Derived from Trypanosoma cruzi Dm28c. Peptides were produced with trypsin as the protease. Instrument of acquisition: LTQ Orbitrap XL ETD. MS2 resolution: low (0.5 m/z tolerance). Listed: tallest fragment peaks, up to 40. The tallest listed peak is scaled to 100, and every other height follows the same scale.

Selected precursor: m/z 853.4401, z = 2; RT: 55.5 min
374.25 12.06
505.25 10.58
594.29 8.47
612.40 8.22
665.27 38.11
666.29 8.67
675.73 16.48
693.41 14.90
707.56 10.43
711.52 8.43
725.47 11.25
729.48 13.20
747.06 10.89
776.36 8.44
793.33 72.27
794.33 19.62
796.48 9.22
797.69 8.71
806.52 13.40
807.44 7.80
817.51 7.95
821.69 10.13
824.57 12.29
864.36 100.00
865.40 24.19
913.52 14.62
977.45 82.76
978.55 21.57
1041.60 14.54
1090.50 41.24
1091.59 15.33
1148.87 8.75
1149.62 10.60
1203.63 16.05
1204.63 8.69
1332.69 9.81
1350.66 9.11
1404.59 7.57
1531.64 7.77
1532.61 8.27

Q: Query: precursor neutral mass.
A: Result 1704.866 Da; calc: (m/z − 1.00728) × 2.

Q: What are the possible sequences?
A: VSSTGALLLAQC(cam)MAQR
ID confidence: secure
Not ruled out: none close

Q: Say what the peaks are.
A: 374.25: y3; 505.25: y4; 665.27: y5; 666.29: y5 isotope; 729.48: b8; 776.36: y6-NH3; 793.33: y6; 794.33: y6 isotope; 824.57: b9-H2O; 864.36: y7; 865.40: y7 isotope; 913.52: b10; 977.45: y8; 978.55: y8 isotope; 1041.60: b11; 1090.50: y9; 1091.59: y9 isotope; 1203.63: y10; 1204.63: y10 isotope; 1332.69: b13; 1531.64: b15; 1532.61: b15 isotope

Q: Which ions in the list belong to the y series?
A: y3, y4, y5, y6, y7, y8, y9 and y10.

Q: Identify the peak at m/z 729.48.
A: Peak m/z 729.48 -> b8: the first 8 residues (VSSTGALL), charge 1+.